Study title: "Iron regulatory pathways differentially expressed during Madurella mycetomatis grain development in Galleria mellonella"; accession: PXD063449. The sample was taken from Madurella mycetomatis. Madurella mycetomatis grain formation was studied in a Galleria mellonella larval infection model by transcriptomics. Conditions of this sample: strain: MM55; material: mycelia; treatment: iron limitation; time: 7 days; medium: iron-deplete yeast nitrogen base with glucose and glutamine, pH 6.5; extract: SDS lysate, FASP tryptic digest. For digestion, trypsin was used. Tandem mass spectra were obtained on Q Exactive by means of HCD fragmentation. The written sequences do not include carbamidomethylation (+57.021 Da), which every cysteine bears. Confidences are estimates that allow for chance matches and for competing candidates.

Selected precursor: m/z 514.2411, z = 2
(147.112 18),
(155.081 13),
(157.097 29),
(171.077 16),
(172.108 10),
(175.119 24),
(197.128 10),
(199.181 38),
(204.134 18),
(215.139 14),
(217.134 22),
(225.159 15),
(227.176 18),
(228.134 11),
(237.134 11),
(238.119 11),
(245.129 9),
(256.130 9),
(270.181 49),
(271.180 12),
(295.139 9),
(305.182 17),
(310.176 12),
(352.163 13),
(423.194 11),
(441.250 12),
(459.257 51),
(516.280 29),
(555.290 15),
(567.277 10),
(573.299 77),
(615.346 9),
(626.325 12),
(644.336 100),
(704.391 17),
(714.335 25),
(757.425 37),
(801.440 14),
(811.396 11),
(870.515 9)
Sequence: ESPFEQYK
Estimated confidence: 90%
Lower-ranked matches: none
Modifications: none
Molecular formula: C47H66N10O16
Share of listed intensity explained: 9%
Backbone bonds with an ion: 5 of 7
Labelled peaks: y1 (147.11), y2 (310.18), y4 (567.28), y5 (714.34), y6 (811.40)